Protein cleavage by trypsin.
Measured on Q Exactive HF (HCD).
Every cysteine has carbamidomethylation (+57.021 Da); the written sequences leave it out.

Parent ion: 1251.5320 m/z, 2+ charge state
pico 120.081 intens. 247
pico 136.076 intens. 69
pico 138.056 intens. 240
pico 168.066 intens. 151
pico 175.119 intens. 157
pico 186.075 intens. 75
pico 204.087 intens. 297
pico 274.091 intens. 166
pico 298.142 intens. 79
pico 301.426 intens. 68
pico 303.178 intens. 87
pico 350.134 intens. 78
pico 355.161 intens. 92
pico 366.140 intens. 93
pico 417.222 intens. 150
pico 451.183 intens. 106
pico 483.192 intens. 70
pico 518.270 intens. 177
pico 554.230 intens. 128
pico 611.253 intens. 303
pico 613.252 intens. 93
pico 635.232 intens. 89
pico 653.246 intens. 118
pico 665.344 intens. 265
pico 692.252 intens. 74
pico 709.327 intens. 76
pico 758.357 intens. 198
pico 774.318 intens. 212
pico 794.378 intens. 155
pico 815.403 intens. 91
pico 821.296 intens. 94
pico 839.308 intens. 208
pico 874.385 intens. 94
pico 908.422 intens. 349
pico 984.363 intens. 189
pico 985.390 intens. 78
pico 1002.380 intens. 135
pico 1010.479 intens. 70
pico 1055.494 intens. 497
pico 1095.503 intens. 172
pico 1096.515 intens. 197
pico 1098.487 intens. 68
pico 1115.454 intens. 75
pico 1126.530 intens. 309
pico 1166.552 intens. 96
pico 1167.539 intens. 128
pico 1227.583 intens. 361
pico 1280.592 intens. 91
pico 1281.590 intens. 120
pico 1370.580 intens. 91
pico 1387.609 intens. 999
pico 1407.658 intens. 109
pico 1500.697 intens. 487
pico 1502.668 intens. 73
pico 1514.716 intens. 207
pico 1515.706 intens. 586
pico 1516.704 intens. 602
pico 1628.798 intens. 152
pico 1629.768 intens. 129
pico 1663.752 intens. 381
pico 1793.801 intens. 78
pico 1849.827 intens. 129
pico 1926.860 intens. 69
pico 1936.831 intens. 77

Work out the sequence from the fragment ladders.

For the precursor at m/z 1251.5320 in charge state 2+, the neutral mass is 2501.049 Da.

With water plus a proton (19.018) as the starting point, the y ladder from the C-terminus reads:
y1 175.119: +156.101 = R
y2 303.178: +128.059 = Q
y3 417.222: +114.044 = N
y4 518.270: +101.048 = T
y5 665.344: +147.074 = F
y6 794.378: +129.034 = E
y7 908.422: +114.044 = N
y8 1055.494: +147.072 = F
y9 1126.530: +71.036 = A
y10 1227.583: +101.053 = T
y11 1387.609: +160.026 = C(+57.02)
y12 1500.697: +113.088 = L/I
y13 1663.752: +163.055 = Y
y? 1849.827: +186.075 = a gap that may be W, or A + D, or E + G (this step gives no order)
The last y ion falls 652.23 short of MH+, which corresponds to a gap (residues unknown)

The b ions, taken from the N-terminus, build up from a proton (1.007):
b? 350.134: +349.127 = a gap that may be W + Y (this step gives no order)
b? 451.183: +101.049 = T
b? 653.246: +202.063 = a gap that may be A + M, or D + S (this step gives no order)
b? 839.308: +186.062 = a gap that may be W, or A + D, or E + G (this step gives no order)
b? 1002.380: +163.072 = Y
b? 1115.454: +113.074 = L/I

The steps fix [349.127]T[202.063][186.062]YLCTAFNEFTNQR, where a mass stands for residues that they leave open. Each L may be isoleucine.

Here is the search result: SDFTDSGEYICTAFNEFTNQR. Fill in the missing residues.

The gap of 349.127 is SDF, calculated 349.127.
The gap of 202.063 is DS, calculated 202.059.
The gap of 186.062 is GE, calculated 186.064.
Calculated mass 2501.044 Da; observed 2501.049 Da.

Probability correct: 0.99
Peak annotations:
120.081: immonium F
136.076: immonium Y
175.119: y1
303.178: y2
350.134: b3
417.222: y3
451.183: b4
518.270: y4
635.232: b6-H2O
653.246: b6
665.344: y5
692.252: b7-H2O
794.378: y6
821.296: b8-H2O
839.308: b8
908.422: y7
984.363: b9-H2O
1002.380: b9
1055.494: y8
1115.454: b10
1126.530: y9
1227.583: y10
1370.580: y11-NH3
1387.609: y11
1500.697: y12
1663.752: y13
1849.827: y15
1936.831: y16